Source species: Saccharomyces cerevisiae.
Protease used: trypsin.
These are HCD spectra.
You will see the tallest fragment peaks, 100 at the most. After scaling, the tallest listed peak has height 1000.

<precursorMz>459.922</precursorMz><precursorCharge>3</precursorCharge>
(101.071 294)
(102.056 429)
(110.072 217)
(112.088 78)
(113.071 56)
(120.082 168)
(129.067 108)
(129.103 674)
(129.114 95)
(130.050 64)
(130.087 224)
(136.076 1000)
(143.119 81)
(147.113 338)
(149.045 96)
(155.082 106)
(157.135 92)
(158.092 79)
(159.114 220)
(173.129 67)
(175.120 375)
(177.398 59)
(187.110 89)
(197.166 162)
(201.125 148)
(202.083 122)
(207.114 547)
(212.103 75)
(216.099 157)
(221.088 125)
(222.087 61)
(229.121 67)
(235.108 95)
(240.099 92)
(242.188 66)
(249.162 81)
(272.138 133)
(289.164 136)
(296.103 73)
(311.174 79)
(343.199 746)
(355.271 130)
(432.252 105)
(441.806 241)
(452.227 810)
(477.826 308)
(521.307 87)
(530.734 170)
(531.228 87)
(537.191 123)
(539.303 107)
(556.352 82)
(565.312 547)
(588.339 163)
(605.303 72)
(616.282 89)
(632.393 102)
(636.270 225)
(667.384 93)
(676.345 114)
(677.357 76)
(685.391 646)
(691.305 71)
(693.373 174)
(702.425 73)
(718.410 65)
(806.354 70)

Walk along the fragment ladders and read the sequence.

A precursor at m/z 459.922 with charge 3+ means a neutral mass of 1376.744 Da.

The y ladder begins at 19.018 (water plus a proton) and is read from the C-terminus:
y1 175.120: +156.102 = R
y2 289.164: +114.044 = N
y3 452.227: +163.063 = Y
y4 565.312: +113.085 = L/I
y5 693.373: +128.061 = Q
Going from the last y ion to the whole peptide (MH+): 684.38 = a gap, left open

b series | from N-terminus | start H+ (1.007):
b2 242.188: +241.181 = a gap that may be K + L/I (this step gives no order)
b3 355.271: +113.083 = L/I
b5 556.352: +201.081 = a gap that may be N + S (this step gives no order)
b6 685.391: +129.039 = E

Together the steps give [241.181 Da]L[201.081 Da]EQLYNR, with each open stretch written as its mass. I and L are not distinguished.

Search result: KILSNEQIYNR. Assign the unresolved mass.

Gap 241.181 -> KI (241.179)
Gap 201.081 -> SN (201.075)
Its calculated mass is 1376.741 Da, and the precursor gives 1376.744.

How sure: 0.99
Peak assignments:
| m/z | ion |
|---|---|
| 101.07 | Q immonium |
| 102.06 | E immonium |
| 112.09 | R-17 immonium |
| 129.11 | R immonium |
| 136.08 | Y immonium |
| 158.09 | y1-17 |
| 173.13 | internal LS-28 |
| 175.12 | y1 |
| 201.13 | internal LS |
| 202.08 | internal SN |
| 242.19 | b2 |
| 272.14 | y2-17 |
| 289.16 | y2 |
| 343.20 | b6^2 |
| 355.27 | b3 |
| 452.23 | y3 |
| 556.35 | b5 |
| 565.31 | y4 |
| 667.38 | b6-18 |
| 676.35 | y5-17 |
| 685.39 | b6 |
| 693.37 | y5 |